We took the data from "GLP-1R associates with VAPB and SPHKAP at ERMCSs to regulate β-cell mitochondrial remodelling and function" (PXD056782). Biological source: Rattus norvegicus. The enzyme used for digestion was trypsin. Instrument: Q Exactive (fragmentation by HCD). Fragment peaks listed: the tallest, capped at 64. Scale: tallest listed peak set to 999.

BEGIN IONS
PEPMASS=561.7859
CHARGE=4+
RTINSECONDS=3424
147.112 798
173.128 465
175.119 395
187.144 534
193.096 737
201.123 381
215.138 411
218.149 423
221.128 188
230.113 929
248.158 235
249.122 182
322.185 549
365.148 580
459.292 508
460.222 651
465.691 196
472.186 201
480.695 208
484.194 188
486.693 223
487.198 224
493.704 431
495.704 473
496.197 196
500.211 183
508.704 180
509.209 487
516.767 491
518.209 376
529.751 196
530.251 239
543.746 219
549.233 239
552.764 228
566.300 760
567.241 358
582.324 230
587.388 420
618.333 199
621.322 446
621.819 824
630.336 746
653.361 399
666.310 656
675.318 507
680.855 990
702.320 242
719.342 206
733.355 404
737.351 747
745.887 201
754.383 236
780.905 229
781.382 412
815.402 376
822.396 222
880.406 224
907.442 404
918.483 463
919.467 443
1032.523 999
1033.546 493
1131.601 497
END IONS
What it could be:
* KTC(+31.99)TTVAFTQVNSEDKGALAK (prob. 85%)
PTMs: dioxidation on C3
Elemental formula: C94H158N26O35S
Calculated monoisotopic mass: 2243.1104 Da
Precursor error: +1.8 ppm
Bond coverage: 13 of 20
Stretches of unproven order: K1-C3, S13-D15, G17-L19
Peak annotations: {"147.112": "y1", "201.123": "y2-NH3", "218.149": "y2", "221.128": "FT-CO internal", "230.113": "TQ internal", "249.122": "FT internal", "365.148": "b3", "459.292": "y5", "516.767": "y10++", "549.233": "b5-H2O", "566.300": "y11++", "567.241": "b5", "587.388": "y6", "621.322": "y12-H2O++", "621.819": "y12-NH3++", "630.336": "y12++", "666.310": "b6", "680.855": "y13++", "719.342": "b7-H2O", "737.351": "b7", "745.887": "y14-NH3++", "754.383": "y14++", "780.905": "y15-H2O++", "781.382": "y15-NH3++", "918.483": "y9", "1032.523": "y10", "1131.601": "y11"}